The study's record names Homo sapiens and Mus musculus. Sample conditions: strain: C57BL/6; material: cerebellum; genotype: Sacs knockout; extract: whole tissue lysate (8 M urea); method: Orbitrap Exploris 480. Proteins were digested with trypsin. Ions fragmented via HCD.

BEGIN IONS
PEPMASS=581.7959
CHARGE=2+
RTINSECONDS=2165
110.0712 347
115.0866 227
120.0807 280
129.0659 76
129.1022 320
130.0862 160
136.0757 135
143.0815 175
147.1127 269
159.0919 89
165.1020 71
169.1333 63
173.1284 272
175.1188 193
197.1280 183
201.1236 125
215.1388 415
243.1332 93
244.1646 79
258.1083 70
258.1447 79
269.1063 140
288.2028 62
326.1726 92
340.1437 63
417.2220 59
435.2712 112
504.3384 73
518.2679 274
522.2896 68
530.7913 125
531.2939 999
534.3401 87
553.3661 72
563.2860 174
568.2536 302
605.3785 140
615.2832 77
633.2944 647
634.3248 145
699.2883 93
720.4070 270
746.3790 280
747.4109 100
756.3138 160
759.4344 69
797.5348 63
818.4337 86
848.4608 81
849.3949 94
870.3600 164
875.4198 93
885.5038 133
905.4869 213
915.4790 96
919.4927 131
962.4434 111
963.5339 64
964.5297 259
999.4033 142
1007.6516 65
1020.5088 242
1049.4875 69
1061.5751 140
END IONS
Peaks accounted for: 175.12: y1, 288.20: y2, 435.27: y3, 534.34: y4, 605.38: y5, 720.41: y6, 848.46: y7, 905.49: y8, 1020.51: y9, 143.08: b2, 258.11: b3, 115.09: a2, 120.08: imm. F
Putative IDs:
- AADGQDAVFLR [secure, 99%]
PTMs: none
Elemental formula: C50H79N15O17
Error: -0.5 ppm
Intensity explained: 20%
Backbone bonds with an ion: 9 of 10
Protein: Alpha-1-syntrophin (Snta1, Q61234)
Taxon: Mus musculus
Neutral mass: 1161.577 Da
Peptide ends: one end was not made by the enzyme
Residues the ladder does not order: none